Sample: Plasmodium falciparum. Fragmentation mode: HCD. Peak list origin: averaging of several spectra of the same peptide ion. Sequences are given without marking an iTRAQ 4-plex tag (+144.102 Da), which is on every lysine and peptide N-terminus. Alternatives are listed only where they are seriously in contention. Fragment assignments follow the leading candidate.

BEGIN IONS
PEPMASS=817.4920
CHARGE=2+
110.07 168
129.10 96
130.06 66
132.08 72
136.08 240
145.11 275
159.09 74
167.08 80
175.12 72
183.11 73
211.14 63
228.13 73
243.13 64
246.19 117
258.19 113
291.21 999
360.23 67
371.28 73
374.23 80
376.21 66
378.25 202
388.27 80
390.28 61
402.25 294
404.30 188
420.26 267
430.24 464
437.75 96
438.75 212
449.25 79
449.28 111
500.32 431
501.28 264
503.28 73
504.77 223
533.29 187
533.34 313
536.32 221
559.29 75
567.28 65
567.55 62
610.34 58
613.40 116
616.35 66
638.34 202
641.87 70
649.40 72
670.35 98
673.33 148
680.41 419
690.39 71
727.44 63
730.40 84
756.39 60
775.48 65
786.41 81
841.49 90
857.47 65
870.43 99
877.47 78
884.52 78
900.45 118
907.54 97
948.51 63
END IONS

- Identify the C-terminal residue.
  Lysine, written K.

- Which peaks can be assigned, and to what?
  y1 291.21
y2 420.26
y3 533.34
y4 680.41
y6 907.54
b1 258.19
b2 371.28
b3 500.32
b4 613.40
b6 841.49
y2-H2O 402.25
y5-H2O 775.48
tag ion 145.11

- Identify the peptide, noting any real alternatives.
  IIELNNIFLEK (prob. 99%)

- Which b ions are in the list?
  b1, b2, b3, b4 and b6.

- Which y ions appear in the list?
  y1, y2, y3, y4 and y6.